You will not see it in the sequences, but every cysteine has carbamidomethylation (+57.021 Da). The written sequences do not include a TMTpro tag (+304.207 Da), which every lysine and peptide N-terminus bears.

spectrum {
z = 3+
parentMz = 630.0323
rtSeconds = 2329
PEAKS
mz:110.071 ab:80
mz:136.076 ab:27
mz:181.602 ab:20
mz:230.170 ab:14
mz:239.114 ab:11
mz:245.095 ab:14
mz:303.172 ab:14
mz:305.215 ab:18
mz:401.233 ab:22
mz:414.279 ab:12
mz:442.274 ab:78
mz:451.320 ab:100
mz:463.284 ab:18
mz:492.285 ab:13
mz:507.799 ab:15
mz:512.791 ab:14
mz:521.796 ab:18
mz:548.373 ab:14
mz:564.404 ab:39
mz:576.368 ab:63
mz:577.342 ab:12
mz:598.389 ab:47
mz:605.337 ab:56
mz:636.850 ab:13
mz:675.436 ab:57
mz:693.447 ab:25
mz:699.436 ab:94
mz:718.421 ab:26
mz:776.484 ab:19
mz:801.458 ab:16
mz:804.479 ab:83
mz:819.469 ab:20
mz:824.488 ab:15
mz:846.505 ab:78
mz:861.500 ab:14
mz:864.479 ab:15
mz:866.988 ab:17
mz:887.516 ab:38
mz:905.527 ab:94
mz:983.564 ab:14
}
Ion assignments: y1 +K 451.320, y2 +F 598.389, y3 +T 699.436, y4 +F 846.505, y5 +H 983.564, y5^2 492.285, b2 +TG 463.284, b3 +I 576.368, b4 +V 675.436, b5 +E 804.479, b6 +T 905.527, b7^2 +H 521.796, b6-18 887.516, b7-18^2 512.791, b9-18^2 636.850, a3 548.373, a5 776.484, internal-TH 239.114, immonium H 110.071, intact tag 305.215
Peptide: TGIVETHFTFK (confidence 0.99)
Elemental formula: C76[13C]14H140N16[15N]4O23
Mass error: -0.0 ppm
Explained intensity: 65%
Cleavages seen: 9 of 10
Order not shown by the fragments: T1-G2

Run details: Sampled organism(s): Mus musculus. The sample: multiplex: pooled TMTpro-16plex channels of mixed experimental conditions. Protein digestion was performed with trypsin. Instrument used: Orbitrap Eclipse. Fragmentation used: HCD.